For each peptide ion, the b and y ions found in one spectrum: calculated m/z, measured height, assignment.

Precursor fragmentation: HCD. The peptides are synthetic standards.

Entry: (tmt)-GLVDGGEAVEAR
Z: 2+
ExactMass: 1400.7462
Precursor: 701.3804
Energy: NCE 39
mz_array: [175.12,246.16,287.19,375.20,400.28,474.27,499.34,545.30,614.37,671.39,728.41,731.37,788.39,857.46,903.42,928.49,1002.49,1027.56,1115.57,1156.60]
intensity_array: [0.75,1.00,0.32,0.05,0.38,0.05,0.24,0.24,0.68,0.10,0.16,0.04,0.94,0.44,0.18,0.46,0.16,0.19,0.07,0.20]
assignment: ["y1","y2","b1","y3","b2","y4","b3","y5","b4","b5","b6","y7","y8","b7","y9","b8","y10","b9","y11","b10"]

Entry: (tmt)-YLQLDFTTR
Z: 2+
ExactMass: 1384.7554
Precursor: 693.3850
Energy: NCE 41
mz_array: [175.12,276.17,377.21,393.23,506.32,524.28,634.38,639.31,747.46,752.39,862.49,880.45,993.54,1009.56,1110.60]
intensity_array: [0.65,0.13,0.07,0.62,0.45,1.00,0.58,0.08,0.13,0.08,0.76,0.08,0.15,0.08,0.02]
assignment: ["y1","y2","y3","b1","b2","y4","b3","y5","b4","y6","b5","y7","y8","b6","b7"]

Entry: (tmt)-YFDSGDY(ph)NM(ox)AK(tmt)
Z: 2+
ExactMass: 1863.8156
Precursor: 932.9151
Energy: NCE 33
mz_array: [376.28,393.23,447.31,540.30,594.35,655.33,708.39,742.36,799.38,914.41,951.42,1123.47,1157.44,1210.50,1271.48,1325.53,1418.52,1472.60,1489.55]
intensity_array: [0.39,0.45,0.22,0.19,0.04,1.00,0.03,0.14,0.05,0.33,0.10,0.05,0.02,0.14,0.05,0.05,0.02,0.05,0.02]
assignment: ["y1","b1","y2","b2","y3","b3","y4","b4","b5","b6","y5","y7","b7","y8","b8","y9","b9","y10","b10"]

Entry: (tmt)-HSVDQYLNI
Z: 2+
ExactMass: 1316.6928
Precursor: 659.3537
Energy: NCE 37
mz_array: [132.10,246.14,334.68,359.23,367.23,398.71,454.26,480.24,536.78,553.33,668.36,796.42,959.48,1072.56]
intensity_array: [0.04,0.18,0.30,0.01,0.18,1.00,0.20,0.23,0.01,0.21,0.62,0.77,0.27,0.05]
assignment: ["y1","y2","b4²⁺","y3","b1","b5²⁺","b2","b6²⁺","b7²⁺","b3","b4","b5","b6","b7"]